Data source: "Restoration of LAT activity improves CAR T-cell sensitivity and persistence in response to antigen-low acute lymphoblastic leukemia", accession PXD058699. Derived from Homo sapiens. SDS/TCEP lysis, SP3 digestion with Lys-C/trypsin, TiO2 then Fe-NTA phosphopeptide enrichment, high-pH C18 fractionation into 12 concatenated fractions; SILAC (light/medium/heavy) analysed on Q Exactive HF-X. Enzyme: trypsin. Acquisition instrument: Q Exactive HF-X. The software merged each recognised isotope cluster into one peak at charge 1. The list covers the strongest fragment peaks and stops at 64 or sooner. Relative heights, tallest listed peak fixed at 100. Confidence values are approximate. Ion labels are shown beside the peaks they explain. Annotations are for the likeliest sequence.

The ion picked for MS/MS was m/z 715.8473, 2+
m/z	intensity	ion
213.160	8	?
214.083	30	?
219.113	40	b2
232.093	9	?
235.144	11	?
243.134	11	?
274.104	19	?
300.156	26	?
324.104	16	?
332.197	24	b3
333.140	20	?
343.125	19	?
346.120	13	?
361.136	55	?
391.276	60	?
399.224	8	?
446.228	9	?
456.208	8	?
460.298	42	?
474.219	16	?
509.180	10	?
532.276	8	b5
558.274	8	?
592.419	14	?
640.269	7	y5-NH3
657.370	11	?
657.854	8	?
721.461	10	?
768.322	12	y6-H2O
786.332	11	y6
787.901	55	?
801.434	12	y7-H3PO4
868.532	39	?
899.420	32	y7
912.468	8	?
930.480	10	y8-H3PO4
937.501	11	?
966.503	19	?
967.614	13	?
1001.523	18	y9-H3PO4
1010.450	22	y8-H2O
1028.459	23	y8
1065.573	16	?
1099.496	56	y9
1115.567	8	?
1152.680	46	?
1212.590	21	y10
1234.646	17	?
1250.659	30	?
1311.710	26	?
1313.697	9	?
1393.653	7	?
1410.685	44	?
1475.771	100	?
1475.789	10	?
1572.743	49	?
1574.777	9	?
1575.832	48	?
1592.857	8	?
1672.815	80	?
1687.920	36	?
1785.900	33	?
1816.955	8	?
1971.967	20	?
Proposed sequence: AFLAELEQNS[Phospho]PK[Label:2H(4)] (confidence 0.90)
Modified residues: phosphorylation on S10 and a SILAC label on K12
Formula: C60H92[2H]4N15O23P
Theoretical neutral mass: 1429.6792 Da
Error: +0.6 ppm
Cleavages seen: 5 of 11
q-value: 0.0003
Order not shown by the fragments: A1-F2, E7-K12